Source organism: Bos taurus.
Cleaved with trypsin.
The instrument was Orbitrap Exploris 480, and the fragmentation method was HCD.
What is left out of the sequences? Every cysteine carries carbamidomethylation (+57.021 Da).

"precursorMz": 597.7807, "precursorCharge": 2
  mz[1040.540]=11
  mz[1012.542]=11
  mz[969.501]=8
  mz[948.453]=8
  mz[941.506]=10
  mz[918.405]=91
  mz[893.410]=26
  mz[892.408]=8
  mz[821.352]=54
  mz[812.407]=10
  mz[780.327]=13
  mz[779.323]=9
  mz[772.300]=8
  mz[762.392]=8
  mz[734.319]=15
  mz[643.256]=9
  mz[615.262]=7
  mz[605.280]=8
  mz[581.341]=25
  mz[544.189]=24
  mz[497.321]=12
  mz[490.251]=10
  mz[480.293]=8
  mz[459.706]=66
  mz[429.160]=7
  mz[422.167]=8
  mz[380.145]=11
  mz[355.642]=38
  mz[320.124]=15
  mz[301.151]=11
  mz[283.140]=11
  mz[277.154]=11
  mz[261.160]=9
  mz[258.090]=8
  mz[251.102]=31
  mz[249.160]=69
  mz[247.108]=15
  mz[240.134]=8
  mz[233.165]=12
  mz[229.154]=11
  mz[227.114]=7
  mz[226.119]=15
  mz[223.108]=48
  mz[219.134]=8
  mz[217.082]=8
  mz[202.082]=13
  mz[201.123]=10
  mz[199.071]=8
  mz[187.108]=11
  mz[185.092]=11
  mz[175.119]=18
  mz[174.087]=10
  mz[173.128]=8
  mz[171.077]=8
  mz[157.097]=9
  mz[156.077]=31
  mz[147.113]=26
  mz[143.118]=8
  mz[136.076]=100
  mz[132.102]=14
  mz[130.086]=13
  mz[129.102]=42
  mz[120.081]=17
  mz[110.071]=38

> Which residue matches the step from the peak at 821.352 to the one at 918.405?
The gap comes to 97.053. The residue that fits is proline (P), residue mass 97.053.

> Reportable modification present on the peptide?
None to report.

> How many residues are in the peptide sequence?
The peptide is 10 residues long.

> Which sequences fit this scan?
IYPSEDDVEK 99%

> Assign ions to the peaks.
y1-H2O at 129.102, y1-NH3 at 130.086, imm(Y) at 136.076, y1 at 147.113, a2 at 249.160, b2 at 277.154, internal PSED at 429.160, y8 2+ at 459.706, y4 at 490.251, internal PSEDD at 544.189, y5 at 605.280, internal PSEDDV at 643.256, y6 at 734.319, y7 at 821.352, y8 at 918.405